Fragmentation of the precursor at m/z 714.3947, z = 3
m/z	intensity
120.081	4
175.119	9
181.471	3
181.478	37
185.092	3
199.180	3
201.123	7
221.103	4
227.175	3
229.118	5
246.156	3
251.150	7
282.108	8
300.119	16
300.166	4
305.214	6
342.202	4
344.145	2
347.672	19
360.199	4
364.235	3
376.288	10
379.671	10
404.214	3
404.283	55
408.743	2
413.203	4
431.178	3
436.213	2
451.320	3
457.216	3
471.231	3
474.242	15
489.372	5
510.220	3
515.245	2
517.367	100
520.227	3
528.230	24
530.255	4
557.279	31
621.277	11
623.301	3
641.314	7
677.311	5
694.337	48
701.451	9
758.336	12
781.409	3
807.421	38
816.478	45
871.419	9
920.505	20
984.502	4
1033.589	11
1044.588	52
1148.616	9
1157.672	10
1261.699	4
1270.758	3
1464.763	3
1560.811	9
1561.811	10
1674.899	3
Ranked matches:
1. [TMTpro]-VLPSDLDLLLHM[Oxidation]NNAR 0.99
Modifications: a TMTpro tag on the N-terminus and oxidation on M12; Monoisotopic mass: 2140.1635 Da; Error: -0.6 ppm; Stretches of unproven order: P3-S4, L6-D7
Peaks accounted for:
120.081	4	n/a
175.119	9	y1
181.471	3	n/a
181.478	37	n/a
185.092	3	internal PS
199.180	3	internal LL-CO
201.123	7	internal DL-CO
221.103	4	n/a
227.175	3	internal LL
229.118	5	internal DL
246.156	3	y2
251.150	7	internal LH
282.108	8	internal PSD-H2O
300.119	16	internal PSD
300.166	4	n/a
305.214	6	intact tag
342.202	4	internal LDL
344.145	2	internal DLD
347.672	19	y6-CH4SO++
360.199	4	y3
364.235	3	internal LLH
376.288	10	a1
379.671	10	y6++
404.214	3	y7-CH4SO++
404.283	55	b1
408.743	2	n/a
413.203	4	internal LPSD
431.178	3	internal SDLD
436.213	2	y7++
451.320	3	n/a
457.216	3	y4-NH3
471.231	3	n/a
474.242	15	y4
489.372	5	a2
510.220	3	n/a
515.245	2	n/a
517.367	100	b2
520.227	3	n/a
528.230	24	internal PSDLD
530.255	4	n/a
557.279	31	y5-CH4SO
621.277	11	y5
623.301	3	n/a
641.314	7	internal PSDLDL
677.311	5	n/a
694.337	48	y6-CH4SO
701.451	9	b4
758.336	12	y6
781.409	3	n/a
807.421	38	y7-CH4SO
816.478	45	b5
871.419	9	y7
920.505	20	y8-CH4SO
984.502	4	y8
1033.589	11	y9-CH4SO
1044.588	52	b7
1148.616	9	y10-CH4SO
1157.672	10	b8
1261.699	4	y11-CH4SO
1270.758	3	b9
1464.763	3	n/a
1560.811	9	y14-CH4SO
1561.811	10	y14-CH4SO 13C
1674.899	3	n/a

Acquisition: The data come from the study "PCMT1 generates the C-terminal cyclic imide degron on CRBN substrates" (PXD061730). The study's record names Homo sapiens and Mus musculus. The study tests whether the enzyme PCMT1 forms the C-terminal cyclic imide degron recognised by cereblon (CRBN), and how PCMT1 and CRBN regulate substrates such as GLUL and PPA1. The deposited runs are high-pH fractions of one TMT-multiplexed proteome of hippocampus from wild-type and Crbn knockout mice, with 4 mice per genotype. Sample details: run type: fraction series; material: hippocampus; tmt channels: wild type and Crbn knockout mice (4 each); fraction: 4. Enzyme used for proteolysis: trypsin. Instrument and fragmentation method: Orbitrap Eclipse, HCD.